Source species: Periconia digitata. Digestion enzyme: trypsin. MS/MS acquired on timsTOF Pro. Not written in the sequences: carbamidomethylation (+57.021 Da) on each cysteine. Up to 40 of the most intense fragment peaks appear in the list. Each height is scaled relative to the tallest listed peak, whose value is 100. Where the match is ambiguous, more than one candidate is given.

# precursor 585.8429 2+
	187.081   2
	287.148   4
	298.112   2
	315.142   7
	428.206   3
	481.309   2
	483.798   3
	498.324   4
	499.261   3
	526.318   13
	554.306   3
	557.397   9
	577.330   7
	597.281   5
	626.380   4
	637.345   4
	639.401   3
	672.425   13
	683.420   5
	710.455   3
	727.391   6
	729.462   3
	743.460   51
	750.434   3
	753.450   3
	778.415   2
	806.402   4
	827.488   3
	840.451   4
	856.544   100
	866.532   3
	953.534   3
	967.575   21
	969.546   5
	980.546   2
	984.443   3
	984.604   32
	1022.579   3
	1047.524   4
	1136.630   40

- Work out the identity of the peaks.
  557.397 -> y(5)+ | 672.425 -> y(6)+ +D | 743.460 -> y(7)+ +A | 856.544 -> y(8)+ +L | 984.604 -> y(9)+ +Q | 315.142 -> b(2)+ +WQ | 499.261 -> b(4)+ +LA | 840.451 -> b(7)+ +DLL | 953.534 -> b(8)+ +I | 967.575 -> y(9)-NH3+ | 483.798 -> y(9)-H2O++ | 298.112 -> b(2)-NH3+ | 287.148 -> a(2)+ | 577.330 -> precursor-NH3++

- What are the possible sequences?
  WQLADLLIAK
Chance of being right: 99%

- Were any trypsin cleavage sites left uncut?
  It has none.

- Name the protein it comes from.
  nitric oxide dioxygenase (PDIGIT_LOCUS3741, A0A9W4U6J2), residues 132 to 141.

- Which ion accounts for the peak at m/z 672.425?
  You are looking at y(6)+ at m/z 672.425, which corresponds to the last 6 residues (DLLIAK), charge 1+.